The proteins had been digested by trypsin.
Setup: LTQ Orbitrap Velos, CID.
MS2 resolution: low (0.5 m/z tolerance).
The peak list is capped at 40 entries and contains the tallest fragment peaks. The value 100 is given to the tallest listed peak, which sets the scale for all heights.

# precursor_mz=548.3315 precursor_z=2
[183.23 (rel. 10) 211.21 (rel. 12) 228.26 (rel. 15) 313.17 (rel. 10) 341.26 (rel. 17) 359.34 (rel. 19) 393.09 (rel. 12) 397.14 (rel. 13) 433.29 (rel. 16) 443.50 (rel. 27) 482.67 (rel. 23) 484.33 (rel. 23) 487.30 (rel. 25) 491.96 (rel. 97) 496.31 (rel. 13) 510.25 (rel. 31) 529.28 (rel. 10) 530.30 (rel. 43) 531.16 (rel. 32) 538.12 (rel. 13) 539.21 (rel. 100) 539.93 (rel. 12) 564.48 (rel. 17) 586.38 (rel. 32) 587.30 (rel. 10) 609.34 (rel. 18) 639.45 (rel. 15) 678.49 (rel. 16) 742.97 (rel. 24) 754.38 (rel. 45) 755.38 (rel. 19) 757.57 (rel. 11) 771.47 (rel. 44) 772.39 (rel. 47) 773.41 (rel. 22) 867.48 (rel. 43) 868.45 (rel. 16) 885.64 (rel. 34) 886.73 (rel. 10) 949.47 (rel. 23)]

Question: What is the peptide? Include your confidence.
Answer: LPLWVKPDK - 0.99

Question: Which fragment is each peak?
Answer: 183.23 -> a(2); 211.21 -> b(2); 341.26 -> y(3)-H2O; 443.50 -> y(7)++; 487.30 -> y(4); 491.96 -> y(8)++; 510.25 -> b(4); 539.21 -> p-H2O++; 586.38 -> y(5); 587.30 -> y(5) isotope; 609.34 -> b(5); 772.39 -> y(6); 773.41 -> y(6) isotope; 885.64 -> y(7); 886.73 -> y(7) isotope; 949.47 -> b(8)